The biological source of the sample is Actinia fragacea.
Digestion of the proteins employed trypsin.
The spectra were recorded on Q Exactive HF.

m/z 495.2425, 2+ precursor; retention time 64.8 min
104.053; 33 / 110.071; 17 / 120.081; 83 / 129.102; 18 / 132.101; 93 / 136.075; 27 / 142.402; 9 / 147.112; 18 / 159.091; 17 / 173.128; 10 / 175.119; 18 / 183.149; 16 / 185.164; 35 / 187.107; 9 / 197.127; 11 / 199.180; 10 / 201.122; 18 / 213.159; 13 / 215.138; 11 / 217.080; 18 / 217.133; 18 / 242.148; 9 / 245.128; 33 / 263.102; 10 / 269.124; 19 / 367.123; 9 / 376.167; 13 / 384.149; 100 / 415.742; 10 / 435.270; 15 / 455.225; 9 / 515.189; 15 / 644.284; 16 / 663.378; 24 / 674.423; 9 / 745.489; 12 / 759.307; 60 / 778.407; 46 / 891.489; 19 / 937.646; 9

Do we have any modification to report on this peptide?
No, there is none to report.

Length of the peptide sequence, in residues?
The peptide has 9 residues.

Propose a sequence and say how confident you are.
FPMPGNDVI, 0.98

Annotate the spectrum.
132.101 y1, 245.128 b2, 376.167 b3, 644.284 b6, 759.307 b7, 213.159 y2-H2O, 217.133 a2, 269.124 int. PGN, 384.149 int. PGND, 104.053 M immonium, 120.081 F immonium

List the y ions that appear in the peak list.
y1.

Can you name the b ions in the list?
b2, b3, b6 and b7.

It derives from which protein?
Serine hydroxymethyltransferase (LOC116294984, A0A6P8HQA2, Actinia tenebrosa), residues 465 to 473.

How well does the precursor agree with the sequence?
That is an error of +1.7 ppm, since the calculated m/z is 495.2417.